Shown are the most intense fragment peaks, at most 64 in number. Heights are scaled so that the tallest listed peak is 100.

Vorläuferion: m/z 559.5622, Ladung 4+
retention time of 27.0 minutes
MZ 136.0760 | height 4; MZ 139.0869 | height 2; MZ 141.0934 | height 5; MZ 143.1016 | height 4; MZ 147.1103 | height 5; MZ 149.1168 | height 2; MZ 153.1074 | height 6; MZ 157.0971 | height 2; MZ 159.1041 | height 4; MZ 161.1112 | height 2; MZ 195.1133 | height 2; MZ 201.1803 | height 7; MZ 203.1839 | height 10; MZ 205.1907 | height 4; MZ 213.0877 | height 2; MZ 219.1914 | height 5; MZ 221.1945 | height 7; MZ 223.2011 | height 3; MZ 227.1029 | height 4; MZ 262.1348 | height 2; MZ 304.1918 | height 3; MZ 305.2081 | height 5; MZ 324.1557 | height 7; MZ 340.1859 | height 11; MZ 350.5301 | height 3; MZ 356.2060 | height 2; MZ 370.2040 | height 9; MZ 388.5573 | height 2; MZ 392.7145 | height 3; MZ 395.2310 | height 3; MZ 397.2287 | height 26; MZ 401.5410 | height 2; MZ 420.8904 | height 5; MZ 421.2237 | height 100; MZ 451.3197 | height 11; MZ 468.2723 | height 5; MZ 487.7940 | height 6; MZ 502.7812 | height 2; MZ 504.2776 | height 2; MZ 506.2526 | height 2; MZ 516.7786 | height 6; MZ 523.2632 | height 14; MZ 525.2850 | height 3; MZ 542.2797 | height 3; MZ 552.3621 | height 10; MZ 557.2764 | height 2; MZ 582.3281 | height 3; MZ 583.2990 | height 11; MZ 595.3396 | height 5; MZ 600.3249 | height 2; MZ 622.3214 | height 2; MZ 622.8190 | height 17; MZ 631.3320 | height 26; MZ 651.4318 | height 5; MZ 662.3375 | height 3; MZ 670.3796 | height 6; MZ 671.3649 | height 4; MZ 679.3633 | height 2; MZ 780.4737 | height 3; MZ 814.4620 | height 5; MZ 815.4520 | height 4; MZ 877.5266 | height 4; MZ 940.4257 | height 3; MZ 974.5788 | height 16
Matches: {"(+304.21)-YDRPGRPDPPEVTK(+304.21)": "99%"}
Modifications: an iTRAQ 8-plex tag on the N-terminus and an iTRAQ 8-plex tag on K14
Molecular formula: C85[13C]14H159N27[15N]2O29
Theoretical neutral mass: 2234.2269 Da
Precursor mass error: -3.2 ppm
Explained intensity: 60%
Backbone bonds with an ion: 10 of 13
Neutral mass: 2234.220 Da
Peak assignments: imm. Y = 136.0760 | internal PP = 195.1133 | internal PD = 213.0877 | internal PE = 227.1029 | internal PPE = 324.1557 | b6+++ = 350.5301 | b3++ = 370.2040 | b8+++ = 421.2237 | y1+ = 451.3197 | b1+ = 468.2723 | y6++ = 487.7940 | b6-NH3++ = 516.7786 | internal PGRPD = 523.2632 | b6++ = 525.2850 | y2+ = 552.3621 | b2+ = 583.2990 | b8-H2O++ = 622.3214 | b8-NH3++ = 622.8190 | b8++ = 631.3320 | y3+ = 651.4318 | y4+ = 780.4737 | y5+ = 877.5266 | y6+ = 974.5788

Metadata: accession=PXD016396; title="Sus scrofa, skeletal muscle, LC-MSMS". In terms of species, the sample is from Sus scrofa domesticus. Muscle lysed in SDS/urea buffer with PMSF, reduced with TCEP, alkylated with iodoacetamide, trypsin digested, iTRAQ 8-plex labelled, pooled and fractionated; nano-LC-MS/MS on an Orbitrap instrument. Experimental condition: run type: fraction series; strain: Duroc x Landrace x Large White crossbred; material: longissimus dorsi skeletal muscle; multiplexed diets: control (1.31% lysine), lysine deficiency (0.83% lysine), lysine rescue, pooled reference; fraction: 10. Digested with trypsin. Mass spectrometer: Orbitrap Fusion. Fragmentation method: HCD.